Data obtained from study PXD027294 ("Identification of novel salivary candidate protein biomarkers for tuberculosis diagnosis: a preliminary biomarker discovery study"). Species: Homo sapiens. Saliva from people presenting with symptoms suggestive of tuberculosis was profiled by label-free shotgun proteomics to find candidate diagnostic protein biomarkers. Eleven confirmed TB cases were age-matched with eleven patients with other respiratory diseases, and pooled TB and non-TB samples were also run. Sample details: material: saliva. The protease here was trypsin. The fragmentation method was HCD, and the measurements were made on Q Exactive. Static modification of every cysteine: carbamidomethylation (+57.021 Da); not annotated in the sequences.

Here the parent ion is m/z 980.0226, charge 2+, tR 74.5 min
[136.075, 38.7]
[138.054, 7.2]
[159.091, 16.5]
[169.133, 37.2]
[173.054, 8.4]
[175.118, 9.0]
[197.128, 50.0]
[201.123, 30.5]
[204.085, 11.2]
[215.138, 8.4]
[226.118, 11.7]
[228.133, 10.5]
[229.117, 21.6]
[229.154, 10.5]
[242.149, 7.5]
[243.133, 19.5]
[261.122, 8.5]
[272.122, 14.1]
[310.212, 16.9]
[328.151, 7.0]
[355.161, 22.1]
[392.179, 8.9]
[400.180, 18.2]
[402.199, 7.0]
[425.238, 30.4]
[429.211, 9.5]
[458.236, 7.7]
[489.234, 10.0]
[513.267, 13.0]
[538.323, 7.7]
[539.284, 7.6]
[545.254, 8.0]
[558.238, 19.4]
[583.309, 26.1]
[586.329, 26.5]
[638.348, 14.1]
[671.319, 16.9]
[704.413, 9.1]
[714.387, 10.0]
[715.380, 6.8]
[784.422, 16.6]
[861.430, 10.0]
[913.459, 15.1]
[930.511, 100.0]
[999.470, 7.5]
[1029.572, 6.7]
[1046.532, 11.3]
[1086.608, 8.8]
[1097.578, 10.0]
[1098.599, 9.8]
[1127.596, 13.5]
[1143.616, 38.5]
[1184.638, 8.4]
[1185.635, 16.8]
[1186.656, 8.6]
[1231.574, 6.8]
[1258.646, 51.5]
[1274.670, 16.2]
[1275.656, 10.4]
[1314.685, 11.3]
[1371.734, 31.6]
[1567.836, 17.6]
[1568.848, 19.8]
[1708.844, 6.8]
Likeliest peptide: DLYPVIN(deam)GGVPETTELLK [99%]
Modifications: deamidation on N7 | Chemical formula: C89H143N19O30 | Theoretical neutral mass: 1958.0248 Da | Error: +3.0 ppm | Share of listed intensity explained: 49% | Bonds covered: 10 of 17 | Protein: Aldehyde dehydrogenase, dimeric NADP-preferring (ALDH3A1, P30838) | Species: Homo sapiens | Order taken from the database: D1-L2, P11-E12, T13-K18
Assignments:
[136.075, 38.7] [immonium Y]
[138.054, 7.2] [?]
[159.091, 16.5] [?]
[169.133, 37.2] [?]
[173.054, 8.4] [?]
[175.118, 9.0] [?]
[197.128, 50.0] [?]
[201.123, 30.5] [a2]
[204.085, 11.2] [?]
[215.138, 8.4] [?]
[226.118, 11.7] [?]
[228.133, 10.5] [?]
[229.117, 21.6] [b2]
[229.154, 10.5] [?]
[242.149, 7.5] [?]
[243.133, 19.5] [?]
[261.122, 8.5] [?]
[272.122, 14.1] [?]
[310.212, 16.9] [int. PVI]
[328.151, 7.0] [int. PET]
[355.161, 22.1] [?]
[392.179, 8.9] [b3]
[400.180, 18.2] [?]
[402.199, 7.0] [?]
[425.238, 30.4] [int. PVIN(deam)]
[429.211, 9.5] [?]
[458.236, 7.7] [?]
[489.234, 10.0] [b4]
[513.267, 13.0] [?]
[538.323, 7.7] [?]
[539.284, 7.6] [?]
[545.254, 8.0] [?]
[558.238, 19.4] [int. PETTE]
[583.309, 26.1] [?]
[586.329, 26.5] [y5-NH3]
[638.348, 14.1] [?]
[671.319, 16.9] [int. PETTEL]
[704.413, 9.1] [y6]
[714.387, 10.0] [?]
[715.380, 6.8] [?]
[784.422, 16.6] [y15++]
[861.430, 10.0] [?]
[913.459, 15.1] [?]
[930.511, 100.0] [y8]
[999.470, 7.5] [?]
[1029.572, 6.7] [y9]
[1046.532, 11.3] [?]
[1086.608, 8.8] [y10]
[1097.578, 10.0] [?]
[1098.599, 9.8] [?]
[1127.596, 13.5] [?]
[1143.616, 38.5] [y11]
[1184.638, 8.4] [?]
[1185.635, 16.8] [?]
[1186.656, 8.6] [?]
[1231.574, 6.8] [?]
[1258.646, 51.5] [y12]
[1274.670, 16.2] [?]
[1275.656, 10.4] [?]
[1314.685, 11.3] [?]
[1371.734, 31.6] [y13]
[1567.836, 17.6] [y15]
[1568.848, 19.8] [y15 13C]
[1708.844, 6.8] [?]